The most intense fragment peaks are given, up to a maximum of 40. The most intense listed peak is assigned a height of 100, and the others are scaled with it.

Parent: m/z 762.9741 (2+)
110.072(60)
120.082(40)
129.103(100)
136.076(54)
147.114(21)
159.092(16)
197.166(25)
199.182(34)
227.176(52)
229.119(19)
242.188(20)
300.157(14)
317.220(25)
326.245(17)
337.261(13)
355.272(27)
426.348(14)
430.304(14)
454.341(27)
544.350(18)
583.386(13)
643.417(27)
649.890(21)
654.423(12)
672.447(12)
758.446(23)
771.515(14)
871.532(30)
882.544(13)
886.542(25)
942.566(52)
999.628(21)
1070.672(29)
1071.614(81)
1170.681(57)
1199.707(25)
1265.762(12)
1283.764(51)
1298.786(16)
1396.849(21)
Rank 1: KLLVEALDVNIGIK 99%
Molecular formula: C70H125N17O20 | Theoretical neutral mass: 1523.9287 Da | Mass error: +3.3 ppm | From protein: Gamma-butyrobetaine dioxygenase (BBOX1, O75936) | Taxon: Homo sapiens | Observed mass: 1523.934 Da | Stretches of unproven order: none
Labelled peaks:
mz,ion
129.10,y1-H2O
1071.61,y10
1170.68,y11
942.57,y9
227.18,LL internal
1283.76,y12
199.18,LL-CO internal
871.53,y8
643.42,y6
355.27,b3
454.34,b4
317.22,y3
758.45,y7
147.11,y1
1396.85,y13
242.19,b2
229.12,VE internal
544.35,y5
326.25,LLV internal
426.35,a4
300.16,VEA internal
430.30,y4
583.39,b5
337.26,b3-H2O
1265.76,b12
654.42,b6

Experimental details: The sample derives from Homo sapiens. The protein sample was treated with trypsin for digestion. Dissociation method: HCD.